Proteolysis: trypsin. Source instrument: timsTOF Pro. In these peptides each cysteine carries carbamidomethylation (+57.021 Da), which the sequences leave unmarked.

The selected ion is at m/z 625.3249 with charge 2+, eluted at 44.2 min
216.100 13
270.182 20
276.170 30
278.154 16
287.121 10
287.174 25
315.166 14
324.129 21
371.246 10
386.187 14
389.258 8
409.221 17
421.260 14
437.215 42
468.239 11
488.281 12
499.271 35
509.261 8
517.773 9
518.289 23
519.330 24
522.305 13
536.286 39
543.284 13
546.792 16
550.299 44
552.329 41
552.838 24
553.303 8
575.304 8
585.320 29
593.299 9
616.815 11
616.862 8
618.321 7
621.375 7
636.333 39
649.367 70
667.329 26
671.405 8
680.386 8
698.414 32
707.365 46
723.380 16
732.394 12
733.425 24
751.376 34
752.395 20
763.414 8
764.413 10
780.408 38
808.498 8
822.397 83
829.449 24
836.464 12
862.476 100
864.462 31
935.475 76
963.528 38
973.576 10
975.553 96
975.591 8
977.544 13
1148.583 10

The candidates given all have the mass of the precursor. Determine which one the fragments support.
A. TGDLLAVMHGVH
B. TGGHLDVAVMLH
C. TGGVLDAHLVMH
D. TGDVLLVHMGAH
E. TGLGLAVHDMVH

Option C. Matched fragment ions of the b and y series: 1 for A, 5 for B, 16 for C, 2 for D and 3 for E.

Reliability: 0.99
Peak labels:
216.100 b3
270.182 int GVL
287.121 y2
287.174 a4
315.166 b4
324.129 int DAH
386.187 y3
421.260 int AHLV
437.215 int LDAH
468.239 y8 2+
499.271 y4
517.773 y9 2+
543.284 b6
616.815 precursor-NH3 2+
636.333 y5
707.365 y6
723.380 a8
751.376 b8
822.397 y7
836.464 a9
864.462 b9
935.475 y8
963.528 b10
1148.583 y11